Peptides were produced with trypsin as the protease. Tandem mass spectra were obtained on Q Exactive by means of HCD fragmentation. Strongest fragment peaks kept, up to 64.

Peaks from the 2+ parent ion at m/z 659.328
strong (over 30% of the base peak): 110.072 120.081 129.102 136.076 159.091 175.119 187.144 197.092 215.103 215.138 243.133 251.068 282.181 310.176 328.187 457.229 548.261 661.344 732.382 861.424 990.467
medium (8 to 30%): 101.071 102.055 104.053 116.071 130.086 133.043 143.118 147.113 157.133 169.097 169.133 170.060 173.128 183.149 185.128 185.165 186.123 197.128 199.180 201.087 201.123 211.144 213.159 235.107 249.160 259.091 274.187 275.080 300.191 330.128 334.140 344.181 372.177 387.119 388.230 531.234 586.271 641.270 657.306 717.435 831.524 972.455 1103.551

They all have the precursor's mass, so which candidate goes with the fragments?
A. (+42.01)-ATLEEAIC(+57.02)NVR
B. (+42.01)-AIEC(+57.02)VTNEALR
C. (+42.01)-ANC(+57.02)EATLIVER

The answer is (+42.01)-ATLEEAIC(+57.02)NVR, option A. The matched b and y ions number 14 for A, 1 for B and 1 for C.

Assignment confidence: very high
Interpreted peaks: 102.06 [Imm-E], 133.04 [Imm-C(cam)], 157.13 [internal AI-CO], 175.12 [y1], 185.13 [internal AI], 187.14 [internal TL-CO], 197.09 [b2-H2O], 197.13 [internal TL-H2O], 201.09 [internal EA], 215.10 [b2], 215.14 [internal TL], 243.13 [internal LE], 259.09 [internal EE], 274.19 [y2], 275.08 [internal C(+57.02)N], 300.19 [a3], 310.18 [b3-H2O], 328.19 [b3], 330.13 [internal EEA], 344.18 [internal TLE], 372.18 [internal LEE], 388.23 [y3], 457.23 [b4], 531.23 [y4-NH3], 548.26 [y4], 586.27 [b5], 657.31 [b6], 661.34 [y5], 732.38 [y6], 861.42 [y7], 972.46 [y8-H2O], 990.47 [y8], 1103.55 [y9]